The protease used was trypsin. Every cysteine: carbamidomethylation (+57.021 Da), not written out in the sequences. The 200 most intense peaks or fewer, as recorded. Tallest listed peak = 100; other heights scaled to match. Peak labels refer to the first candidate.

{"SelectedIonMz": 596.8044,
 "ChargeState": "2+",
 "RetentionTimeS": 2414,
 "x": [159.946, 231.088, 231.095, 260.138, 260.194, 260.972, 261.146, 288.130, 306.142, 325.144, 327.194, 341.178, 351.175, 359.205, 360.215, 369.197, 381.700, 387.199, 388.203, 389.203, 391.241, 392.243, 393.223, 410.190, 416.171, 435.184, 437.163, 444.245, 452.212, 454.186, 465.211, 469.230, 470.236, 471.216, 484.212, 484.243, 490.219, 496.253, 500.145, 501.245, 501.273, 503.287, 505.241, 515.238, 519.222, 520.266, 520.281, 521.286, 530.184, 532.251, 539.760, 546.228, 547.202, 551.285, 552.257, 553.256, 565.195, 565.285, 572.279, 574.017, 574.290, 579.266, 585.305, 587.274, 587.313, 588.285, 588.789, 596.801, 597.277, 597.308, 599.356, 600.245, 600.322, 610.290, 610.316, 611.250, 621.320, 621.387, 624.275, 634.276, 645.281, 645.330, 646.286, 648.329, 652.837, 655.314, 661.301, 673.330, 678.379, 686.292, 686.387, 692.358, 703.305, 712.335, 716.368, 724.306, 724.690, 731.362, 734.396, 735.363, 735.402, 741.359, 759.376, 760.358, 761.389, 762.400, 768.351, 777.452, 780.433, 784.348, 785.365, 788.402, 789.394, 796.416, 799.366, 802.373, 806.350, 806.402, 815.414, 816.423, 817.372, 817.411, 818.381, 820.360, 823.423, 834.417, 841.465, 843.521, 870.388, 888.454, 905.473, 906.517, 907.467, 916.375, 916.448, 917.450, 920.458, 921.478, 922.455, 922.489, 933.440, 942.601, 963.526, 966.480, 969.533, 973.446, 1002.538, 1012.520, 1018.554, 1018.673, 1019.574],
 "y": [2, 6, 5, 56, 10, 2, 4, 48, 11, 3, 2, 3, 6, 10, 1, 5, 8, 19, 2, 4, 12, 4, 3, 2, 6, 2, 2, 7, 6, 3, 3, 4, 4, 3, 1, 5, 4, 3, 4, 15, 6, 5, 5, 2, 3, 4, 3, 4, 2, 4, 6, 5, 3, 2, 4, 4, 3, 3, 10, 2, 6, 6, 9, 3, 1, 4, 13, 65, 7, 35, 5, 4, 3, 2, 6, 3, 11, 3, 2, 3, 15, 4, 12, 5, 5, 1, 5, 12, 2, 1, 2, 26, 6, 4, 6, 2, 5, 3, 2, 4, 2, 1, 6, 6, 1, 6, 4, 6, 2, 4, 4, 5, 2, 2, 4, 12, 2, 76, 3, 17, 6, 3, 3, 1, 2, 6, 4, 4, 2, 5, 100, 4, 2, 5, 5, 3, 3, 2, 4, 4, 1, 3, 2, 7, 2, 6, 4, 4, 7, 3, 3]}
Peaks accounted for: 231.095 -> internal TE; 260.138 -> a2; 260.194 -> y2; 288.130 -> b2; 359.205 -> a3; 369.197 -> b3-18; 387.199 -> b3; 388.203 -> b3 iso1; 391.241 -> y3; 392.243 -> y3 iso1; 484.212 -> b4-17; 501.245 -> b4; 501.273 -> y9-17^2; 520.281 -> y4; 572.279 -> b5; 588.285 -> precursor-17^2; 596.801 -> precursor^2; 621.320 -> y5; 645.330 -> a6; 655.314 -> b6-18; 673.330 -> b6; 692.358 -> y6; 784.348 -> b7-18; 788.402 -> y7-18; 802.373 -> b7; 806.402 -> y7; 888.454 -> y8-17; 905.473 -> y8; 916.375 -> b8-17; 1018.554 -> y9
Suggested sequence: [Carbamyl]-MLVNATEMLK (high)
PTMs: carbamylation on the N-terminus
Monoisotopic mass: 1191.5992 Da
Error: -4.1 ppm
Explained intensity: 51%
Bond coverage: 8 of 9
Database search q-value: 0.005